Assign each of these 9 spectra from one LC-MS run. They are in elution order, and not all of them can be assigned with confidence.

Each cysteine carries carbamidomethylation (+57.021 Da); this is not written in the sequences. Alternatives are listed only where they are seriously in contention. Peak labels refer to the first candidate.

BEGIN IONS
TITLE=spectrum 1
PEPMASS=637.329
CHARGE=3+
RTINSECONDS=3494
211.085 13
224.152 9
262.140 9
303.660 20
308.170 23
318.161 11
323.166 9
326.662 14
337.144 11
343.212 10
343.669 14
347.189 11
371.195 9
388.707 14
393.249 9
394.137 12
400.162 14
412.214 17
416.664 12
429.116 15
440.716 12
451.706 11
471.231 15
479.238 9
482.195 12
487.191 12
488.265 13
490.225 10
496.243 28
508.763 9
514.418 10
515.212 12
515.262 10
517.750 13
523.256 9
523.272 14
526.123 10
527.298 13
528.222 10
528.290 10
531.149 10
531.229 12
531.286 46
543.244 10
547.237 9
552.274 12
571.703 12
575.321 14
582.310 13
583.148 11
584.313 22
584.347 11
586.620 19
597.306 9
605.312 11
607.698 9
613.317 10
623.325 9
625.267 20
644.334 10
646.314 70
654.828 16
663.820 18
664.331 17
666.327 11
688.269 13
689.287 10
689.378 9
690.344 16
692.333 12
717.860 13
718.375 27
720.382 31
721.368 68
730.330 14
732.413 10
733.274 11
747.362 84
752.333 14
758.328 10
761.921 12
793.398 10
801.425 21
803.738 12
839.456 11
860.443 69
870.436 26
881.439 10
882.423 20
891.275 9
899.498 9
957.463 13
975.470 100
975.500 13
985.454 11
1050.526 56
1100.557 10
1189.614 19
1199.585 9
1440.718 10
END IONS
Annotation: {"y4": 531.286, "y5": 646.314, "y6": 747.362, "y7": 860.443, "y8": 975.470, "y10": 1189.614, "y12++": 720.382, "y14++": 870.436, "b3": 308.170, "b4": 471.231, "b5": 584.313, "b6": 721.368, "b9": 1050.526, "b10++": 582.310, "b12++": 690.344, "y6-NH3": 730.330, "y8-H2O": 957.463, "y8-H2O++": 479.238, "y11-H2O++": 654.828, "y13-NH3++": 793.398, "internal YLHT": 515.262, "internal LHYL": 527.298}
Likeliest peptide: GLHYLHTIDLTDNELR, 99%
PTMs: none
Bond coverage: 10 of 15

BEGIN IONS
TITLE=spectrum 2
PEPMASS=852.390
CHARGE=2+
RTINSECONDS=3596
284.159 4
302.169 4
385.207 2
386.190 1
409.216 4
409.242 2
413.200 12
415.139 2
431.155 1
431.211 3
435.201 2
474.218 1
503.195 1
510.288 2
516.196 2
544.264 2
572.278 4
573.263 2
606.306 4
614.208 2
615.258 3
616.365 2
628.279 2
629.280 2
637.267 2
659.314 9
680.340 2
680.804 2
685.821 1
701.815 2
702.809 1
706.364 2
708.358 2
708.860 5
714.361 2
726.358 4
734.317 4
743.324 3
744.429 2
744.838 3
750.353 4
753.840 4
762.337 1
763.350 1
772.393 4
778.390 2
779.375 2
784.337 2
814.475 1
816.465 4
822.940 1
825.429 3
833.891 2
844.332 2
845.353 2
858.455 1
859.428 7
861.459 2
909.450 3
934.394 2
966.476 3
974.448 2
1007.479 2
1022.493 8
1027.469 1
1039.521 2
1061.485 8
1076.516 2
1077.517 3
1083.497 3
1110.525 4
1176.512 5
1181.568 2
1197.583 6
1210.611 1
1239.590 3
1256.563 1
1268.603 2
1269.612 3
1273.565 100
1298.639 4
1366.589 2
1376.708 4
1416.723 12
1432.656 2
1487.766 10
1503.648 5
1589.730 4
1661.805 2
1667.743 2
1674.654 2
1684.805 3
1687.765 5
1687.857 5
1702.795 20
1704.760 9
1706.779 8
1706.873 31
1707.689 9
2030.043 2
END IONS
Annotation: {"y3": 409.216, "y4": 572.278, "y5": 659.314, "y6": 772.393, "y7": 859.428, "y8": 974.448, "y9": 1061.485, "y10": 1176.512, "y11": 1273.565, "y12++": 701.815, "y13": 1503.648, "b3": 302.169, "b4": 431.211, "b8": 845.353, "y11-H2O++": 628.279, "y13-H2O++": 743.324, "b3-H2O": 284.159, "b4-H2O": 413.200, "b10-H2O": 1027.469, "internal PDSDSI": 615.258}
Likeliest peptide: SLTEPDSDSISYFSR, 99%
PTMs: none
Bond coverage: 11 of 14
Likely co-fragmented peptide: ITGYSASGGGYTNWIR (2+, m/z 851.91): y7 909.450, y8 966.476, y10 1110.525, y11 1181.568, y12 1268.603, y15 1589.730

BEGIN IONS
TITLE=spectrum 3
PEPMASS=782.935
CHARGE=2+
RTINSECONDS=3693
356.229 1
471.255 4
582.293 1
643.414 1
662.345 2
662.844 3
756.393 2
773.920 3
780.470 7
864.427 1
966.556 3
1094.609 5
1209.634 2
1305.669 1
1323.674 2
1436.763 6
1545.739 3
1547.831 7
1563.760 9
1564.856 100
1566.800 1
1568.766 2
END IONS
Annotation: {"y5": 643.414, "y6": 780.470, "y7": 966.556, "y9": 1094.609, "y10": 1209.634, "y11": 1323.674, "y11++": 662.345, "y12": 1436.763, "b3": 356.229, "b4": 471.255, "y11-H2O": 1305.669, "b6-NH3": 582.293, "p-H2O++": 773.920, "p": 1564.856, "y11++ isotope": 662.844}
Likeliest peptide: KLNDGAWHLLELR, 99%
PTMs: none
Bond coverage: 7 of 12

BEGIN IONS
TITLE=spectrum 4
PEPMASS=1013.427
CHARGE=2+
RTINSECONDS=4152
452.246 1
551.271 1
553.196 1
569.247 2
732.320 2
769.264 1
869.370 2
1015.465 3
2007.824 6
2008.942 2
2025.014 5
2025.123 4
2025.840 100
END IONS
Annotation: {"y4": 569.247, "y5": 732.320, "y6": 869.370, "b4": 553.196, "b6": 769.264, "p": 2025.840}
Likeliest peptide: EYEMESLFQHYCYAR, 90%
PTMs: only the fixed ones
Bond coverage: 5 of 14

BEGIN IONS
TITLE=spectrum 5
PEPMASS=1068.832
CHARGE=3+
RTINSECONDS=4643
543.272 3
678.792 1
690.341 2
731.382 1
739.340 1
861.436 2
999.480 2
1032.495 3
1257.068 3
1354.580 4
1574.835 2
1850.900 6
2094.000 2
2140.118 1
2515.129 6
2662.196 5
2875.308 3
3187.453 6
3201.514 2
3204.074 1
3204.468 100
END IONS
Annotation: {"y6": 739.340, "y12": 1354.580, "y22": 2515.129, "y23": 2662.196, "y25": 2875.308, "b5": 543.272, "b6": 690.341, "b13++": 731.382, "b14": 1574.835, "b15++": 861.436, "b16": 1850.900, "p": 3204.468}
Likeliest peptide: DTINVFPHISHTVIM[+15.9949]EPDSMGQFEVGCK, 45%; DTINVFPHISHTVLM[+15.9949]EPDSMGQFEVGCK, 45%
Mass alone cannot separate the I and L versions.

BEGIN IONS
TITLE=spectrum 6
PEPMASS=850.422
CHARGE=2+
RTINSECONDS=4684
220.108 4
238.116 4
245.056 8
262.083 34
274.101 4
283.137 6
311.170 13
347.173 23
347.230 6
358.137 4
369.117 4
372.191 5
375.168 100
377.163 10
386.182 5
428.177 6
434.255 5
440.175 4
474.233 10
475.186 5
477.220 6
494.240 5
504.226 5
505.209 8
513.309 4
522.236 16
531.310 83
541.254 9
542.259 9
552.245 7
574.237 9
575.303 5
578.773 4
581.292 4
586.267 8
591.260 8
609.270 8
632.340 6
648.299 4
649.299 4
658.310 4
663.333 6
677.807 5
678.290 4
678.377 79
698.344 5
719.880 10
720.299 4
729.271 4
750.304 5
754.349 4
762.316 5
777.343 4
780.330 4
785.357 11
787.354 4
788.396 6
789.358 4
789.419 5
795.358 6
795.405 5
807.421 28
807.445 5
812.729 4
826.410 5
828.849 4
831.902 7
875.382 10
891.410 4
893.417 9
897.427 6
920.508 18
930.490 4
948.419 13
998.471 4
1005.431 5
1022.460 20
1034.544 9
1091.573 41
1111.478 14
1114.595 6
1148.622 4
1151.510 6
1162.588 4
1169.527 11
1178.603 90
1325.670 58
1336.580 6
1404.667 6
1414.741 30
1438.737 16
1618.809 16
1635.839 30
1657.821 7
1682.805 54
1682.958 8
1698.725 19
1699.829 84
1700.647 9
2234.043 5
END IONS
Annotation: {"y3": 347.230, "y4": 434.255, "y5": 531.310, "y6": 678.377, "y7": 807.421, "y8": 920.508, "y9": 1034.544, "y10": 1091.573, "y11": 1178.603, "y12": 1325.670, "y12++": 663.333, "y13": 1438.737, "y13++": 719.880, "b2": 262.083, "b3": 375.168, "b4": 522.236, "b5": 609.270, "b7": 780.330, "b8": 893.417, "b9": 1022.460, "b10": 1169.527, "y5-H2O": 513.309, "y7-H2O": 789.419, "y11-NH3++": 581.292, "b2-NH3": 245.056, "b3-CH4SO": 311.170, "b3-NH3": 358.137, "b4-H2O": 504.226, "b4-NH3": 505.209, "b5-H2O": 591.260, "b7-H2O": 762.316, "b9-NH3": 1005.431, "b10-H2O": 1151.510, "b12-NH3": 1336.580, "a3": 347.173, "a4": 494.240, "p": 1699.829}
Likeliest peptide: M[+15.9949]NIFSGNLEFPSISK, 99%
PTMs: oxidation on M1
Bond coverage: 11 of 14

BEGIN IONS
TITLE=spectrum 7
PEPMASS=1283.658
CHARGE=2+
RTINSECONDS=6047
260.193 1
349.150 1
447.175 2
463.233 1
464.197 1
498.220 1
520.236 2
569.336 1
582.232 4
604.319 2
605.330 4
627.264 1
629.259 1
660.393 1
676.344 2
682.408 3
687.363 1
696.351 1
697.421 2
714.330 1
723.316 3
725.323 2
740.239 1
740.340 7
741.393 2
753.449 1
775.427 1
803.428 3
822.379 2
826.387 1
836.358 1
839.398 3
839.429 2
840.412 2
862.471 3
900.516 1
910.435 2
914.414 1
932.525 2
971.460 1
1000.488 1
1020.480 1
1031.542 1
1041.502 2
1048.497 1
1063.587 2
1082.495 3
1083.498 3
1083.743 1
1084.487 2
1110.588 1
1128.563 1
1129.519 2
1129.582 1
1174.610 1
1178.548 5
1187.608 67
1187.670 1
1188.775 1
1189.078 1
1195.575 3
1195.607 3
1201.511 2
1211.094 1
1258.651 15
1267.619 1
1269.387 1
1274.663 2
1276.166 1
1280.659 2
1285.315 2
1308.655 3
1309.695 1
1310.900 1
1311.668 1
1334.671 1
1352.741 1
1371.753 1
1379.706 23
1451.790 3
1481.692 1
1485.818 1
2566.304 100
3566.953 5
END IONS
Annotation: {"y2": 260.193, "y5": 605.330, "y8": 862.471, "y11": 1187.608, "y12": 1258.651, "y13": 1371.753, "b3": 349.150, "b5": 627.264, "b6": 740.340, "b7": 839.398, "b9": 1082.495, "b10": 1195.575, "b11": 1308.655, "b12": 1379.706, "y6-NH3": 687.363, "b6-NH3": 723.316, "b7-NH3": 822.379, "b10-NH3": 1178.548, "a11": 1280.659, "p-H2O++": 1274.663, "p": 2566.304, "internal ANMF": 464.197, "b9 isotope": 1083.498}
Likeliest peptide: YANMFIVDQILAPPMGTVMDVLK, 99%
PTMs: none
Bond coverage: 11 of 22

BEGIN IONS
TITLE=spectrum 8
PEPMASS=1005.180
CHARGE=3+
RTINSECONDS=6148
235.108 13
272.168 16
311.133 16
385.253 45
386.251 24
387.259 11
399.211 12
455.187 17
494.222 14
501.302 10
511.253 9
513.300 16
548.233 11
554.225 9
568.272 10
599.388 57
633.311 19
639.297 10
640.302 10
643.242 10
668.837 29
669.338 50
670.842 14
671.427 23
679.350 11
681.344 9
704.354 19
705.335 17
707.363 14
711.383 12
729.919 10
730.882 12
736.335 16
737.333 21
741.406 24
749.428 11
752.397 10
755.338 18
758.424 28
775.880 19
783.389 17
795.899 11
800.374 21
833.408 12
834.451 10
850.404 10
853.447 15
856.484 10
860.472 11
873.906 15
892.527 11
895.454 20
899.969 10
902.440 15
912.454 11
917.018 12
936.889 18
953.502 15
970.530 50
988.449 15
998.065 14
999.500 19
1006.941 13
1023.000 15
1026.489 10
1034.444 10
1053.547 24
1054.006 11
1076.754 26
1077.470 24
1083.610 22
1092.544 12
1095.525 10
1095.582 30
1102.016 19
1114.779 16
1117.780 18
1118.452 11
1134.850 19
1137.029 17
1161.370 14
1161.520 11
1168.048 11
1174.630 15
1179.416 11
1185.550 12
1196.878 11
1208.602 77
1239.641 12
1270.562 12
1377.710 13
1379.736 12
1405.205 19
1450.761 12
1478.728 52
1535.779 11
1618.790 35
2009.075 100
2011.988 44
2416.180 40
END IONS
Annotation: {"y2": 272.168, "y3": 385.253, "y5": 599.388, "y8": 856.484, "y9": 970.530, "y10": 1083.610, "y12": 1377.710, "y14": 1535.779, "b9": 1095.525, "b10": 1208.602, "b14": 1478.728, "y9-NH3": 953.502, "b6-H2O": 736.335, "b16-H2O": 1618.790, "a2": 235.108, "p-NH3+++": 999.500}
Likeliest peptide: FDIYQSPLMIGAAASAYMINDAATILPR, 90%
PTMs: none
Bond coverage: 10 of 27

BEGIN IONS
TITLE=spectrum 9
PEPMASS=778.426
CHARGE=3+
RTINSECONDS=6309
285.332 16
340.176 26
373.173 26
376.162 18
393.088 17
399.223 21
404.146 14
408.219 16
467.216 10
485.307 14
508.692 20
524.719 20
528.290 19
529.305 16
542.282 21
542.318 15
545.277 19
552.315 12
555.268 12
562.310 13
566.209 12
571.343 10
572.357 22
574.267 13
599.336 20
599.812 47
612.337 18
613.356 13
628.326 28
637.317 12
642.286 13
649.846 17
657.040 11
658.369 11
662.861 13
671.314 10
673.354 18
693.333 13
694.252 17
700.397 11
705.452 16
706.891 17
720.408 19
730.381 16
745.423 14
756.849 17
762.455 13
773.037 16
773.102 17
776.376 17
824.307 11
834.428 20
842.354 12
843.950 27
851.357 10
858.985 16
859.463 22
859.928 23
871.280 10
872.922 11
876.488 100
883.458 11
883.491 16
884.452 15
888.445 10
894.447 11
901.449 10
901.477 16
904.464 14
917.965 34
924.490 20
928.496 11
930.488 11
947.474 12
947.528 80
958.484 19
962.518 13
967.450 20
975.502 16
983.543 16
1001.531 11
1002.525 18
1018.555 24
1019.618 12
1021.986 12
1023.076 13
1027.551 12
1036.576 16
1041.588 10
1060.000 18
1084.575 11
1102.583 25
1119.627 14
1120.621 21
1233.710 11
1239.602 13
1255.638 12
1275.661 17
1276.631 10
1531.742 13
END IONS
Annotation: {"y6": 762.455, "y7": 876.488, "y8": 947.528, "y9": 1018.555, "y10": 1119.627, "b3": 373.173, "b5": 599.336, "b8": 901.449, "b12++": 658.369, "y6-NH3": 745.423, "y7-NH3": 859.463, "y8-NH3": 930.488, "y9-NH3": 1001.531, "y10-NH3": 1102.583, "y16-H2O++": 858.985, "y19-H2O++": 1036.576, "b8-H2O": 883.458, "b8-NH3": 884.452, "b10-H2O++": 542.282, "b12-NH3++": 649.846, "b16-H2O++": 834.428, "a5": 571.343, "internal NNF": 376.162}
Likeliest peptide: DKEILSQSVTLTAANNFQILK, 90%
PTMs: none
Bond coverage: 8 of 20

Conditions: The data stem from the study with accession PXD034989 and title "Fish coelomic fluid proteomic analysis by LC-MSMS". Protein cleavage by trypsin. Spectrometer: timsTOF Pro.